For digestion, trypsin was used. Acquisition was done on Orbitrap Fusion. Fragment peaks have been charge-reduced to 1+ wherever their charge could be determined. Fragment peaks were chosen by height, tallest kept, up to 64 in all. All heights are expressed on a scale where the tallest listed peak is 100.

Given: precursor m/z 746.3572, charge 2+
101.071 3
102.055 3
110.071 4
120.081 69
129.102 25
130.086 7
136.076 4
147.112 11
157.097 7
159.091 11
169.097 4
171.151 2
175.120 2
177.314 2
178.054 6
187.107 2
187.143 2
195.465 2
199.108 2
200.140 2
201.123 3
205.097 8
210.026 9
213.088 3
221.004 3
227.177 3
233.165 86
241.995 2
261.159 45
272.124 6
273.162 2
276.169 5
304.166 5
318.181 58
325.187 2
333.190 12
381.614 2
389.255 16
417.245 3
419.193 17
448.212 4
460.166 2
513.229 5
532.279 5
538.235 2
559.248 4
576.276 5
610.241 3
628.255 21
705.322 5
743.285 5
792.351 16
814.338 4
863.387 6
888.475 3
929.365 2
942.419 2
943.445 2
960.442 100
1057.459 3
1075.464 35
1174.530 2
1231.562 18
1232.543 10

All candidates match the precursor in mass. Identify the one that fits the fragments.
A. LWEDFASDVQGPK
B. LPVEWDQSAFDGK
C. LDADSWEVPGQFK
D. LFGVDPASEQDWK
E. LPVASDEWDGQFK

Final answer: D, LFGVDPASEQDWK. For the b and y ions, the match counts are 1 for A, 1 for B, 1 for C, 16 for D and 1 for E.

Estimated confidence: secure, 99%
Labelled peaks: 960.442 = y(8), 233.165 = a(2), 120.081 = F immonium, 318.181 = b(3), 261.159 = b(2), 1075.464 = y(9), 129.102 = y(1)-18, 628.255 = int. PASEQD, 1231.562 = y(11), 419.193 = int. FGVD, 792.351 = y(6), 389.255 = a(4), 333.190 = y(2), 147.112 = y(1), 159.091 = W immonium, 205.097 = int. FG, 130.086 = y(1)-17, 157.097 = int. GV, 863.387 = y(7), 272.124 = int. GVD, 576.276 = y(4), 705.322 = y(5), 304.166 = int. FGV, 513.229 = int. PASEQ, 532.279 = b(5), 448.212 = y(3), 169.097 = int. PA, 559.248 = y(4)-17, 1057.459 = y(9)-18, 417.245 = b(4), 101.071 = Q immonium, 213.088 = int. DP, 102.055 = E immonium, 942.419 = y(8)-18, 538.235 = y(9)(2+), 1174.530 = y(10), 460.166 = int. SEQD